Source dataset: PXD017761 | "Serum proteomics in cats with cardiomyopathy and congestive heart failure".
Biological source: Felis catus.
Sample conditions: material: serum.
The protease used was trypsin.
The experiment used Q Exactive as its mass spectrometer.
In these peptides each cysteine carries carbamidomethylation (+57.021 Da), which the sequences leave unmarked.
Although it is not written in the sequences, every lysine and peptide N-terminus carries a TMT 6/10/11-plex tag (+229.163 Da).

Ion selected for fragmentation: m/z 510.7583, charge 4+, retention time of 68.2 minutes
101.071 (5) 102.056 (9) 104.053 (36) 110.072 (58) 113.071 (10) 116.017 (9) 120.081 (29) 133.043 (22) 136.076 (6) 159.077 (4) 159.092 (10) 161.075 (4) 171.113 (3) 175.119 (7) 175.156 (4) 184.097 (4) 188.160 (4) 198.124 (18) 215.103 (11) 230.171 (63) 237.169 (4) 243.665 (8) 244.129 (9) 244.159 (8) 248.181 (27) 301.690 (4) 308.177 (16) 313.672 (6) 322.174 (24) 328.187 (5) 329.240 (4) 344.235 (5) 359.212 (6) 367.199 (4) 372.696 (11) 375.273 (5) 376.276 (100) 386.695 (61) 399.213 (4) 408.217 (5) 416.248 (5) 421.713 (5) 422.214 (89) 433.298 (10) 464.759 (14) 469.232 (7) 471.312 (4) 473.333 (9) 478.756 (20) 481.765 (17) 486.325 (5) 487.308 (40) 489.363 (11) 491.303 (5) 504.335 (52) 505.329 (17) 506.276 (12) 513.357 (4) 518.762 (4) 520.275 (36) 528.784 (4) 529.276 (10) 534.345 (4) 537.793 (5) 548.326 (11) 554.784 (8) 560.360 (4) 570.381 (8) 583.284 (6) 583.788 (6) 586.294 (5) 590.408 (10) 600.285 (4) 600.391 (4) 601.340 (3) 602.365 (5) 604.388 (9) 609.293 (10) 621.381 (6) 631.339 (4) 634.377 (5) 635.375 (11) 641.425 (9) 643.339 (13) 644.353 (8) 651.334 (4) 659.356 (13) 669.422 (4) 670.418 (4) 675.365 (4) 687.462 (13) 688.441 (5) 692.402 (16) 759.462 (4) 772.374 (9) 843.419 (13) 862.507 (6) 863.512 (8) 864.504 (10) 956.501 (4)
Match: EFHEAITCMGMQK (almost certain, 99%)
Mods: only the fixed ones
Calculated mass: 2039.0044 Da
Precursor error: -0.2 ppm
Share of listed intensity explained: 60%
Bond coverage: 12 of 12
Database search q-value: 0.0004
Labelled peaks: 376.276 y1, 422.214 b5(2+), 230.171 intact tag, 386.695 b4(2+), 110.072 imm(H), 504.335 y2, 487.308 y2-17, 520.275 b7-18(2+), 104.053 imm(M), 120.081 imm(F), 322.174 b3(2+), 133.043 imm(C(cam)), 478.756 b6(2+), 692.402 y4, 643.339 b3, 843.419 b5, 506.276 b2, 635.375 y3, 529.276 b7(2+), 609.293 b8(2+), 102.056 imm(E), 772.374 b4, 244.159 y2-17(2+), 359.212 b1, 101.071 imm(Q), 486.325 y2-18, 600.285 b8-18(2+), 956.501 b6, 675.365 y4-17